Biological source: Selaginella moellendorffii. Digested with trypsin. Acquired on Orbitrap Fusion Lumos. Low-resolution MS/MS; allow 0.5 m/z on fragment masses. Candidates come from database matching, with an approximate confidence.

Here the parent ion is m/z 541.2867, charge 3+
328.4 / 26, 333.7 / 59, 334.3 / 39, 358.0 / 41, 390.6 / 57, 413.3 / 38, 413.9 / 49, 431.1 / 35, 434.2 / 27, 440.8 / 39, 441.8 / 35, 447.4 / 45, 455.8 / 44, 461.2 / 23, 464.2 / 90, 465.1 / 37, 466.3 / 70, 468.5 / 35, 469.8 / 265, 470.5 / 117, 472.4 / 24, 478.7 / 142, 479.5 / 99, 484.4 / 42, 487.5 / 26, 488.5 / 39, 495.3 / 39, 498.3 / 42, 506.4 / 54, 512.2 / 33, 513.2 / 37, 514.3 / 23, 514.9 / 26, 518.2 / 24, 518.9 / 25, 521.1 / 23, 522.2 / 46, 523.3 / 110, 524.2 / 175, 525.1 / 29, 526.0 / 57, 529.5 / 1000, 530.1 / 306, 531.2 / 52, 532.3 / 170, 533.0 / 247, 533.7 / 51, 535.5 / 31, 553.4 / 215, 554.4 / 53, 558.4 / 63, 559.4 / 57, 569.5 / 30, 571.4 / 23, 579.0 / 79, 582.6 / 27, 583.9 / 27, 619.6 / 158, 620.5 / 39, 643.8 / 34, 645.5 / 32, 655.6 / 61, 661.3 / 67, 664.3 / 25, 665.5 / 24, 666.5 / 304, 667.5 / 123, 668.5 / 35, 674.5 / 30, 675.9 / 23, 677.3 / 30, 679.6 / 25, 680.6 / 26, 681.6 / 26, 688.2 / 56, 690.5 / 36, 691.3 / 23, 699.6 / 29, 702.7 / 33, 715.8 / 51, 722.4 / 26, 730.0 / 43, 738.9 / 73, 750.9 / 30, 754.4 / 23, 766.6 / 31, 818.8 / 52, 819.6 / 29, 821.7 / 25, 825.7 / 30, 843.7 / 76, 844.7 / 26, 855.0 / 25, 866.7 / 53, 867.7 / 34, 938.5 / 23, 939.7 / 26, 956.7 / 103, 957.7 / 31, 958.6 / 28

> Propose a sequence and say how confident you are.
VSGNEAPSTLISFATK (confidence 99%)

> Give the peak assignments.
466.3 y4; 469.8 b10-H2O^2; 478.7 b10^2; 524.2 y10-H2O^2; 533.0 y10^2; 553.4 y5; 554.4 y5 13C; 558.4 b6; 666.5 y6; 667.5 y6 13C; 956.7 b10; 957.7 b10 13C

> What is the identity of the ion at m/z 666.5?
The ion y6 gives the peak at m/z 666.5; it corresponds to the last 6 residues (ISFATK), charge 1+.

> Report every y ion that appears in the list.
y4, y5, y6 and y10.

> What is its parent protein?
Clathrin heavy chain (SELMODRAFT_149750, D8RTG1), residues 216 to 231 (not unique: other genes encoding it, 1).